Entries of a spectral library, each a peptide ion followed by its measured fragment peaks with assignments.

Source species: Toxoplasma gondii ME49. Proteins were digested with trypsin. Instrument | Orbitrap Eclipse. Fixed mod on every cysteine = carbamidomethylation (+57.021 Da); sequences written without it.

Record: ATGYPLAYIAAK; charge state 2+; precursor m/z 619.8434
MZ 86.096 height 14 id immonium L/I / MZ 100.075 height 4 / MZ 110.071 height 5
MZ 120.080 height 19 / MZ 129.102 height 15 id y_1-H2O / MZ 130.086 height 4 id y_1-NH3
MZ 136.075 height 36 id immonium Y / MZ 143.118 height 4 / MZ 145.096 height 11 id a_2
MZ 147.112 height 9 id y_1 / MZ 155.081 height 8 id b_2-H2O / MZ 159.112 height 10
MZ 169.134 height 5 / MZ 173.092 height 16 id b_2 / MZ 175.118 height 10
MZ 183.149 height 8 id int. PL-CO / MZ 187.107 height 17 / MZ 193.096 height 15
MZ 200.140 height 4 id y_2-H2O / MZ 211.144 height 7 id int. PL / MZ 212.102 height 30 id b_3-H2O
MZ 226.118 height 4 / MZ 230.113 height 8 id b_3 / MZ 249.159 height 4
MZ 258.145 height 25 / MZ 263.139 height 5 / MZ 282.181 height 10 id int. PLA
MZ 289.188 height 6 id y_3 / MZ 347.170 height 7 / MZ 348.195 height 4
MZ 365.181 height 21 / MZ 402.272 height 7 id y_4 / MZ 417.251 height 6
MZ 423.758 height 21 id y_8^2 / MZ 434.698 height 5 / MZ 445.244 height 16 id int. YPLA
MZ 516.273 height 4 / MZ 558.329 height 10 id int. PLAYI / MZ 565.330 height 5 id y_5
MZ 601.367 height 4 / MZ 623.259 height 6 / MZ 629.366 height 9 id int. PLAYIA
MZ 636.372 height 20 id y_6 / MZ 679.365 height 4 / MZ 700.399 height 5
MZ 744.420 height 4 / MZ 745.413 height 4 / MZ 749.451 height 11 id y_7
MZ 771.335 height 4 / MZ 775.400 height 4 / MZ 782.390 height 10
MZ 830.429 height 3 / MZ 846.508 height 100 id y_8 / MZ 867.384 height 16
MZ 868.389 height 28 / MZ 874.475 height 4 / MZ 875.477 height 9
MZ 894.455 height 6 / MZ 931.492 height 5 / MZ 995.518 height 9
MZ 1009.574 height 5 id y_9 / MZ 1052.504 height 7 / MZ 1066.593 height 18 id y_10
MZ 1141.618 height 5
Assignment confidence: 99%